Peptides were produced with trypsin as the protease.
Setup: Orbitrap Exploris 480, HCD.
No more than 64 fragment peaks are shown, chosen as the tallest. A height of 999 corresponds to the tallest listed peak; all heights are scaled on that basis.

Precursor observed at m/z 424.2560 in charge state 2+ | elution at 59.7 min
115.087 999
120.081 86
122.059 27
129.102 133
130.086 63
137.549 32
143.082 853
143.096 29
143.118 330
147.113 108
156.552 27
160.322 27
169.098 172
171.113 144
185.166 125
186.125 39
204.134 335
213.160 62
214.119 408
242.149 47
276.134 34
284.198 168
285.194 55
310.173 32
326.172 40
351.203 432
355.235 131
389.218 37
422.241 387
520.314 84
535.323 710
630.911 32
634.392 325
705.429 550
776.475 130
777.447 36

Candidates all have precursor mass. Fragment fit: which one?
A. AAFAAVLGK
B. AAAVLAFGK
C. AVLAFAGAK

B

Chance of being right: 0.99
Fragment assignments:
mz,ion
115.09,a2
143.08,b2
535.32,y5
705.43,y7
351.20,y3
214.12,b3
422.24,y4
204.13,y2
143.12,AV-CO internal
634.39,y6
284.20,AVL internal
171.11,AV internal
129.10,y1-H2O
355.24,AAVL internal
776.48,y8
185.17,VL-CO internal
147.11,y1
120.08,F immonium
130.09,y1-NH3
213.16,VL internal
242.15,AAV internal
186.13,a3
389.22,LAFG internal
276.13,AFG internal